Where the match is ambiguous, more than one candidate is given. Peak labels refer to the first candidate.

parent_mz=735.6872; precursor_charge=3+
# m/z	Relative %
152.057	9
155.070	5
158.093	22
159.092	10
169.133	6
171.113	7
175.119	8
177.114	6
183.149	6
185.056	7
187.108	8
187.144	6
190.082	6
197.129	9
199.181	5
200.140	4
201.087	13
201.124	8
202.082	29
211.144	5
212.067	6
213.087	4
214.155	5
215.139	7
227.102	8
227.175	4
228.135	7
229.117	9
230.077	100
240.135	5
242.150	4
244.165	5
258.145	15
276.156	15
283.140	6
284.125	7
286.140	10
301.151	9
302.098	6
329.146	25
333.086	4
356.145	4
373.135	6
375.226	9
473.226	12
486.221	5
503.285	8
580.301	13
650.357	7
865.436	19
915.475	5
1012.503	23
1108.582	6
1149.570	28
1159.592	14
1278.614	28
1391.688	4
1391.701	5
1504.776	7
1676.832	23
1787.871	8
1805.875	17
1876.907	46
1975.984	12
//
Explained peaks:
276.156  y2
375.226  y3
503.285  y5
650.357  y6
865.436  y8
1012.503  y9
1149.570  y10
1278.614  y11
1391.701  y12
1504.776  y13
1676.832  y15
1805.875  y16
1876.907  y17
1975.984  y18
230.077  b2
329.146  b3
258.145  y2-H2O
1787.871  y16-H2O
212.067  b2-H2O
202.082  a2
301.151  a3
171.113  internal VA
199.181  internal LI-CO
201.087  internal AE
201.124  internal DL-CO
227.175  internal LI
228.135  internal GAV
229.117  internal DL
286.140  internal DVA
302.098  internal EGD
373.135  internal AEGD
Leading candidate: [Carbamidomethyl]-GDVAEGDLIEHFSQFGAVEK
P(correct): 70%
Other candidates: nothing close

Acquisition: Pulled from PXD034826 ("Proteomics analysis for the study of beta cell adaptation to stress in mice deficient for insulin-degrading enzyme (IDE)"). Sample origin: Mus musculus. Recorded for this sample: strain: NOD; material: pancreatic islets. The proteins had been digested by trypsin. Spectra from timsTOF. The software merged each recognised isotope cluster into one peak at charge 1.